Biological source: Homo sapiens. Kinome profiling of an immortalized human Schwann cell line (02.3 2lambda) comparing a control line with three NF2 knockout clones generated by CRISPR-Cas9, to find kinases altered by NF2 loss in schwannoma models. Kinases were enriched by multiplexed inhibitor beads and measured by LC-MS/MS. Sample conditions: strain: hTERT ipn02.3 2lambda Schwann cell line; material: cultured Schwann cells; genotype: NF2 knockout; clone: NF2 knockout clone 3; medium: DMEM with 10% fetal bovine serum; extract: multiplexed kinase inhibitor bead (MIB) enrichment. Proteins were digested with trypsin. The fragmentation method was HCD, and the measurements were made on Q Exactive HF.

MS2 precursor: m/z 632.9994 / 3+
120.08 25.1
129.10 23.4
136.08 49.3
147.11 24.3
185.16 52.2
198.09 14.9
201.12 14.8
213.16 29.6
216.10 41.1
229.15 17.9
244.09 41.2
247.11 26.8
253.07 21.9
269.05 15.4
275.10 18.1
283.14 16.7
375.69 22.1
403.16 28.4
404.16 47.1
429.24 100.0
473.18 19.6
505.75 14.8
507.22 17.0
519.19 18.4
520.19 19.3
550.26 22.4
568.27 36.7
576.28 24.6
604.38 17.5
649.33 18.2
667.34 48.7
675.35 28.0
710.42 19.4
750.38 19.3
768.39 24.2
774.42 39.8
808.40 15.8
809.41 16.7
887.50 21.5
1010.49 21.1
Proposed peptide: HTLSEVTNQLVVM[Oxidation]PGAGK
Estimated confidence: very strong
Not ruled out: none close
Precursor error: -0.6 ppm | Explained intensity: 62% | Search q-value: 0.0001 | Source protein: Serine/threonine-protein kinase SIK2 (SIK2, Q9H0K1) | Measured neutral mass: 1895.976 Da
Assigned peaks: 147.11 -> y1 +K, 429.24 -> y5, 576.28 -> y6 +M[Oxidation], 675.35 -> y7 +V, 774.42 -> y8 +V, 887.50 -> y9 +L, 568.27 -> b5, 667.34 -> b6 +V, 768.39 -> b7 +T, 1010.49 -> b9 +NQ, 505.75 -> b9^2, 129.10 -> y1-H2O, 710.42 -> y8-CH4SO, 550.26 -> b5-H2O, 649.33 -> b6-H2O, 750.38 -> b7-H2O, 375.69 -> b7-H2O^2, 185.16 -> internal-LV-CO, 198.09 -> internal-TN-H2O, 201.12 -> internal-LS, 213.16 -> internal-LV, 216.10 -> internal-TN, 283.14 -> internal-PGAG